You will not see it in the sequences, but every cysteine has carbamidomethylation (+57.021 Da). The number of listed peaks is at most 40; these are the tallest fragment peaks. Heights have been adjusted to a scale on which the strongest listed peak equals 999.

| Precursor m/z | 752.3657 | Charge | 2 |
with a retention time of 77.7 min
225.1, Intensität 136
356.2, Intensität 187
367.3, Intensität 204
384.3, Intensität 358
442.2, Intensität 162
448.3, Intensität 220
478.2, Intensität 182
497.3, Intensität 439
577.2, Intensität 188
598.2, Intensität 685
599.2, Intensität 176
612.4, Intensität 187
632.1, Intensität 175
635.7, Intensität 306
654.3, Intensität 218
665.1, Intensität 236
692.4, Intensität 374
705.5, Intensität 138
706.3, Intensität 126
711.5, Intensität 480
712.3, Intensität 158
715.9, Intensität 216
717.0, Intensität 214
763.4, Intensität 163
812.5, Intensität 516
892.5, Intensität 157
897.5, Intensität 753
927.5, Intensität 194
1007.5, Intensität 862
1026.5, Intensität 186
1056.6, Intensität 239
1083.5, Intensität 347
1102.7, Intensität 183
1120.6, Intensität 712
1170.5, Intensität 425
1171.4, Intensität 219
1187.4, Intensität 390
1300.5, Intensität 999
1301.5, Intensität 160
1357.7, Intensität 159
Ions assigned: 665.1 y5+; 812.5 y6+ +F; 927.5 y7+ +D; 1026.5 y8+ +V; 1083.5 y9+ +G; 1170.5 y10+ +S; 478.2 b4+; 577.2 b5+ +V; 692.4 b6+ +D; 1357.7 b11+; 1171.4 y10+ 13C
Assignment: FWSGVDFNQLYK
Assignment confidence: near certain
PTMs: none
Molecular formula: C73H98N16O19
Calculated mass: 1502.7194 Da
Bond coverage: 7 of 11
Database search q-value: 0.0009

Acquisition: Peptides were generated by digestion with trypsin. Spectrometer: LTQ Orbitrap XL ETD. Fragment tolerance: 0.5 m/z.